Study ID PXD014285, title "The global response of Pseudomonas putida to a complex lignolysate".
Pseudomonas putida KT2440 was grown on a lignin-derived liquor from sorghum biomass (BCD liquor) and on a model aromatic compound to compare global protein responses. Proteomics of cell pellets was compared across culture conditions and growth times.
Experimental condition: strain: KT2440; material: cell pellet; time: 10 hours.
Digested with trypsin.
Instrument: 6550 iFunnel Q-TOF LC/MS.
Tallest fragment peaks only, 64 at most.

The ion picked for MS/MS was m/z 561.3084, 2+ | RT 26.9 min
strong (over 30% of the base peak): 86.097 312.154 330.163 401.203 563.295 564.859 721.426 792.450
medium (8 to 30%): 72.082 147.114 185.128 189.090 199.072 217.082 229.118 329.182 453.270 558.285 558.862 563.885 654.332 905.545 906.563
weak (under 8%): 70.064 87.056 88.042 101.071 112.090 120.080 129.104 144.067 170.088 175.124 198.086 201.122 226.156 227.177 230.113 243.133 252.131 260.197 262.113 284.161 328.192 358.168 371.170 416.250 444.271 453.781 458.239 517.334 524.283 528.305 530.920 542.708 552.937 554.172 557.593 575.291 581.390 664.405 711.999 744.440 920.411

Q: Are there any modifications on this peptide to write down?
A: Negative.

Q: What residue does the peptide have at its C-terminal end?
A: Lysine (K)

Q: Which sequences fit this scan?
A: DTIAGFSGILK - 99%

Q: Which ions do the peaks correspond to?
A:
y1 147.114
y2 260.197
y5 517.334
y6 664.405
y7 721.426
y8 792.450
y9 905.545
y9++ 453.270
b2 217.082
b3 330.163
b4 401.203
y1-H2O 129.104
y9-H2O++ 444.271
b2-H2O 199.072
b3-H2O 312.154
a2 189.090
int. IA 185.128
int. IL 227.177
L/I immonium 86.097
F immonium 120.080

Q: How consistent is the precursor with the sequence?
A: theoretical_mz=561.3137; error=-9.4 ppm.

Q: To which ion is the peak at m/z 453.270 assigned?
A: The ion y9++ gives the peak at m/z 453.270; it corresponds to the last 9 residues (IAGFSGILK), charge 2+.

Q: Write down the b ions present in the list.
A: b2, b3 and b4.